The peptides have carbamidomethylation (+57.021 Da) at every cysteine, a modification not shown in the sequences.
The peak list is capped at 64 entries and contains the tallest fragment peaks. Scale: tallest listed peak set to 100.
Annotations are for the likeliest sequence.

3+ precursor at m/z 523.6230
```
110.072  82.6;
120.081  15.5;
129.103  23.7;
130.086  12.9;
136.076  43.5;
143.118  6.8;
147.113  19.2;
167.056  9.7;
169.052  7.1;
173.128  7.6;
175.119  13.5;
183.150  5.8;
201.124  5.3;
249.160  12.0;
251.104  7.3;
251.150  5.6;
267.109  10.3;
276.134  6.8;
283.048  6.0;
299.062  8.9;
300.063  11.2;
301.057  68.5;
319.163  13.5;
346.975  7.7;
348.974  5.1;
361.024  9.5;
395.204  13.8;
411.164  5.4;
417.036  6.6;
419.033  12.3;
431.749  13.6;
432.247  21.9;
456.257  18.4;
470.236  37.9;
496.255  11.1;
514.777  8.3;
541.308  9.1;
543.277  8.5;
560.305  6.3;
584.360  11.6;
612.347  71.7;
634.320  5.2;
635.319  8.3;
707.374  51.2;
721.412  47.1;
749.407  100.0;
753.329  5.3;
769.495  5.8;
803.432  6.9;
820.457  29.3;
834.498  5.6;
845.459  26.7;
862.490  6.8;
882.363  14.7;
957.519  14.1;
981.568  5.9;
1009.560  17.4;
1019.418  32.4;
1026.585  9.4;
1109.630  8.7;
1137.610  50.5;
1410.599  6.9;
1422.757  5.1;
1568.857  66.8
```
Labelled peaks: 147.113 [y1]; 319.163 [y3]; 432.247 [y4]; 560.305 [y5]; 707.374 [y6]; 820.457 [y7]; 957.519 [y8]; 456.257 [b4]; 612.347 [b6]; 749.407 [b7]; 862.490 [b8]; 431.749 [b8++]; 1009.560 [b9]; 1137.610 [b10]; 1422.757 [b13]; 129.103 [y1-H2O]; 130.086 [y1-NH3]; 543.277 [y5-NH3]; 803.432 [y7-NH3]; 845.459 [b8-NH3]; 721.412 [a7]; 834.498 [a8]; 981.568 [a9]; 1109.630 [a10]; 1568.857 [precursor]; 251.150 [internal HI]; 276.134 [internal FQ]; 110.072 [Imm-H]; 120.081 [Imm-F]
Best match: RGIEVGHIFQLGDK
How sure: 99%
Next best: none close
Modified residues: none; Theoretical neutral mass: 1567.8471 Da; Error: +0.1 ppm; Intensity explained: 63%; Bonds covered: 8 of 13

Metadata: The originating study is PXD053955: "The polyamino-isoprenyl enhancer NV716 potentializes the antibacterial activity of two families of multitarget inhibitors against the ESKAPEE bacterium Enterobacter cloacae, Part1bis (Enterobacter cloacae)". Source species: Enterobacter cloacae. Experimental condition: strain: ATCC 23355; material: cell lysate; extract: streptavidin enrichment of click-labelled proteins. The protease used was trypsin. The data come from Q Exactive Plus. Fragment m/z values are singly charged equivalents where a charge could be assigned, and as recorded otherwise.